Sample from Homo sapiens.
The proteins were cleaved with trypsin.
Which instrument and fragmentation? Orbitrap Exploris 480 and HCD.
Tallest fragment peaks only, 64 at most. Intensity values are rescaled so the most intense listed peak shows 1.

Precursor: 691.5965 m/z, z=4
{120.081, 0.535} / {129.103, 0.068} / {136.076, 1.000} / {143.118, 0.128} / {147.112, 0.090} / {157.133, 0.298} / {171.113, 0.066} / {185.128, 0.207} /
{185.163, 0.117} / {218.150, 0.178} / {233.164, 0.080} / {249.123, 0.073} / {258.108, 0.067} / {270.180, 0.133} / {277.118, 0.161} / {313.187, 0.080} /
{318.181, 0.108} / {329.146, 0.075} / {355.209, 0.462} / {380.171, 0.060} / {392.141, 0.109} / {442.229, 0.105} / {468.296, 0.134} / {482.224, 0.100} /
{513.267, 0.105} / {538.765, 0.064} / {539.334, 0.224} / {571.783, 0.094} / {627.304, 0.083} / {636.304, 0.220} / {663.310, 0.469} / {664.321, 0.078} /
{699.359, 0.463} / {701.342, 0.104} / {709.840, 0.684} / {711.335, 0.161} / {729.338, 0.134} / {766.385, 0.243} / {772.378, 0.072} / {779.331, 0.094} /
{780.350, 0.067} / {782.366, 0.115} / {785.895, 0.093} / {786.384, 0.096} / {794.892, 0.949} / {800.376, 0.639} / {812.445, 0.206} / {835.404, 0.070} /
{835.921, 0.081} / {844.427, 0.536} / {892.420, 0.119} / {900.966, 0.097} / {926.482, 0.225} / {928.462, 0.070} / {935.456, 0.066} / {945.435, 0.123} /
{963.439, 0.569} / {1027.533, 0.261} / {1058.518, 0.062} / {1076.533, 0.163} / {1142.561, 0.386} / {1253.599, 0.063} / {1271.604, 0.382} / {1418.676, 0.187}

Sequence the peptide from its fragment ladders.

Precursor m/z 691.5965, charge 4+, neutral mass 2762.357 Da.

y-ion series, C-terminus onward, starting at 19.018 (water plus a proton):
y1 147.112: +128.094 = K
y2 218.150: +71.038 = A
y3 355.209: +137.059 = H
y4 468.296: +113.087 = L/I
y5 539.334: +71.038 = A
y6 699.359: +160.025 = C(+57.02)
y7 812.445: +113.086 = L/I
y8 926.482: +114.037 = N
y9 1027.533: +101.051 = T
y10 1142.561: +115.028 = D
y11 1271.604: +129.043 = E
y12 1418.676: +147.072 = F
Between the last y ion and the whole peptide (MH+): 1344.69 = residues left unassigned

Reading the b ions from the N-terminus, with a proton (1.007) as the start:
b2 185.128: +184.121 = possibly A + L/I (order not shown)
b3 313.187: +128.059 = Q
b4 442.229: +129.042 = E
b5 513.267: +71.038 = A
b7 729.338: +216.071 = possibly D + T, or E + S (order not shown)
b8 800.376: +71.038 = A
b9 963.439: +163.063 = Y
b10 1076.533: +113.094 = L/I

b 1076.533 plus y 1418.676 differs from the neutral mass plus two protons by 269.16 = residues left unassigned

So far the sequence reads <gap 184.121>QEA<gap 216.071>AYL<gap 269.16>FEDTNLC(+57.02)ALHAK, with masses in place of the unread parts. Mass does not tell L from I, so L stands for either.

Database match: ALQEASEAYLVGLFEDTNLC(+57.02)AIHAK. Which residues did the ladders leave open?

184.121 Da is AL, whose residues add up to 184.121.
216.071 Da is SE, whose residues add up to 216.075.
269.16 Da is VGL, whose residues add up to 269.174.
Whole peptide: calculated 2762.359 Da, measured 2762.357.

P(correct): 99%
Interpreted peaks: {"y1 +K": 147.112, "y2 +A": 218.150, "y3 +H": 355.209, "y4 +I": 468.296, "y5 +A": 539.334, "y6 +C(+57.02)": 699.359, "y7 +L": 812.445, "y8 +N": 926.482, "y9 +T": 1027.533, "y10 +D": 1142.561, "y10 2+": 571.783, "y11 +E": 1271.604, "y11 2+": 636.304, "y12 +F": 1418.676, "y12 2+": 709.840, "y13 2+ +L": 766.385, "y14 2+ +G": 794.892, "y15 2+ +V": 844.427, "y16 2+ +L": 900.966, "b2 +AL": 185.128, "b3 +Q": 313.187, "b4 +E": 442.229, "b5 +A": 513.267, "b7 +SE": 729.338, "b8 +A": 800.376, "b9 +Y": 963.439, "b10 +L": 1076.533, "y1-H2O": 129.103, "y11-H2O": 1253.599, "y11-H2O 2+": 627.304, "y14-H2O 2+": 785.895, "y14-NH3 2+": 786.384, "y15-NH3 2+": 835.921, "b7-H2O": 711.335, "b8-H2O": 782.366, "b9-H2O": 945.435, "b10-H2O": 1058.518, "a2": 157.133, "a7": 701.342, "a8": 772.378, "int GL-CO": 143.118, "int GL": 171.113, "int FE-CO": 249.123, "int QE": 258.108, "int LVG": 270.180, "int FE": 277.118, "int GLF": 318.181, "int QEA": 329.146, "int FED": 392.141, "immonium F": 120.081, "immonium Y": 136.076}